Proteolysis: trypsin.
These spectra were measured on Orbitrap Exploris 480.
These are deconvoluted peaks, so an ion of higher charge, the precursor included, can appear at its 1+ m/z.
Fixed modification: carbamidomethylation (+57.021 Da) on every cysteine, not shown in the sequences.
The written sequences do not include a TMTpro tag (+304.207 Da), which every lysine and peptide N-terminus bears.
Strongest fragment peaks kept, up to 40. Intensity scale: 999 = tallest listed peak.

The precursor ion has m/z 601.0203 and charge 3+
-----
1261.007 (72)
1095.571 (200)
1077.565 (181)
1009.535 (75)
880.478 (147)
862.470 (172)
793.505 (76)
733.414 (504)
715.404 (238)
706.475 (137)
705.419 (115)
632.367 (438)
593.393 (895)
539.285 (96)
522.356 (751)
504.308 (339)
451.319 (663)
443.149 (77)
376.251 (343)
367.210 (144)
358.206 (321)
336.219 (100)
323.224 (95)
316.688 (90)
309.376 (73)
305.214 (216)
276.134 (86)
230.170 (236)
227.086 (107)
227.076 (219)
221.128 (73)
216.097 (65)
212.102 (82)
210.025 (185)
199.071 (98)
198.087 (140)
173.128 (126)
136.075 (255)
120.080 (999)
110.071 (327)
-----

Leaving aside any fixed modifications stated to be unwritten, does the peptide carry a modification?
No, none.

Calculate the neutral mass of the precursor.
A neutral mass of 1800.039 Da follows from (m/z − 1.00728) × 3.

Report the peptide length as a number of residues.
Its length is 11 residues.

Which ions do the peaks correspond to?
451.32 y1, 522.36 y2, 593.39 y3, 706.48 y4, 793.51 y5, 376.25 b1, 504.31 b2, 632.37 b3, 733.41 b4, 880.48 b5, 1095.57 b7, 715.40 b4-H2O, 862.47 b5-H2O, 1077.57 b7-H2O, 705.42 a4, 198.09 internal QS-H2O, 216.10 internal QS, 276.13 internal FQ, 120.08 imm. F, 305.21 tag ion

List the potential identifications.
* AQQTFQSIAAK	0.99

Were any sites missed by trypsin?
No, none.

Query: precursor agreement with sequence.
Using the theoretical m/z of 601.0203, one obtains an error of 0.0 ppm.